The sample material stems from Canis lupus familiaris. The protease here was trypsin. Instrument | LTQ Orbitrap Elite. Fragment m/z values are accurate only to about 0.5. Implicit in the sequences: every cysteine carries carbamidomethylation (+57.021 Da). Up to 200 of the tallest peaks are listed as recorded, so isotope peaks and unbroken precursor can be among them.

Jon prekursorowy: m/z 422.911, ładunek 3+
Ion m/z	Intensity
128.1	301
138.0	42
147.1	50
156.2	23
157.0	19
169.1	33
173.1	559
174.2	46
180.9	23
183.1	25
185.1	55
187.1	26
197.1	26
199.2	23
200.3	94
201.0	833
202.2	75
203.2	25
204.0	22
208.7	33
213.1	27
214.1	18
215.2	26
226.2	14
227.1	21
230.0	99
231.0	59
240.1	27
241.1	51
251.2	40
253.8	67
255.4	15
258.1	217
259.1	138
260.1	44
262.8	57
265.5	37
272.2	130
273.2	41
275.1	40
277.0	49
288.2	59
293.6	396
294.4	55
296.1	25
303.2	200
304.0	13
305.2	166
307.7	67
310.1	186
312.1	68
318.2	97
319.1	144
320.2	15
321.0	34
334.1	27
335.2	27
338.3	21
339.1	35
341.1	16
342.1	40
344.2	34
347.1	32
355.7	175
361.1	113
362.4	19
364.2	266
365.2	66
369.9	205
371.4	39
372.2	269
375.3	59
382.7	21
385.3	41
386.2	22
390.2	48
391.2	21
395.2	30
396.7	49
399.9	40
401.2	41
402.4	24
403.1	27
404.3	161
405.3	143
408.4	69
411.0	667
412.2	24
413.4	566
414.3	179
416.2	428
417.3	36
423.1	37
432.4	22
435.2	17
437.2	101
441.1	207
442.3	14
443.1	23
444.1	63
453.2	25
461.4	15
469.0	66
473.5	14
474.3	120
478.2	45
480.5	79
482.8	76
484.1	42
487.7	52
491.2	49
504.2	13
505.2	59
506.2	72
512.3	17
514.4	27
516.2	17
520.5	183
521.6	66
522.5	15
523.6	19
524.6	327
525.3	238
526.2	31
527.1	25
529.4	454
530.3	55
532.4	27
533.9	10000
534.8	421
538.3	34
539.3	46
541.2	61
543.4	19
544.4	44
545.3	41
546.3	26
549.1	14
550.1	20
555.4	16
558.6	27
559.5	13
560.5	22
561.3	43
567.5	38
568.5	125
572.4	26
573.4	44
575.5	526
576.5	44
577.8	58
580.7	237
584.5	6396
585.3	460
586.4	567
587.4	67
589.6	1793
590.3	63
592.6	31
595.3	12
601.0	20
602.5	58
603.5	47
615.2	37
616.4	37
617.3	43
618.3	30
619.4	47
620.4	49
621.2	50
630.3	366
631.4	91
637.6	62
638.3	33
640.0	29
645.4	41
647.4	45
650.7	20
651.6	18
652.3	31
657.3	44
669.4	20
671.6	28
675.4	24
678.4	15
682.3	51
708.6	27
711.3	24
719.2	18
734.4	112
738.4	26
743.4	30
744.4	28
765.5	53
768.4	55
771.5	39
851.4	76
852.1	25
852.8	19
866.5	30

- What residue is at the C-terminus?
  That is arginine (R).

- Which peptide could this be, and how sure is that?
  #1 VTGEHLTLLQR - 0.99

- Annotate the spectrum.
  173.1: a2, 201.0: b2, 258.1: b3, 369.9: b7++, 372.2: y6++, 416.2: y3, 417.3: y3 13C, 529.4: y4, 530.3: y4 13C, 533.9: y9++, 575.5: y10-H2O++, 584.5: y10++, 630.3: y5, 631.4: y5 13C

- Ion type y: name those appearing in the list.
  y3, y4, y5, y6, y9 and y10.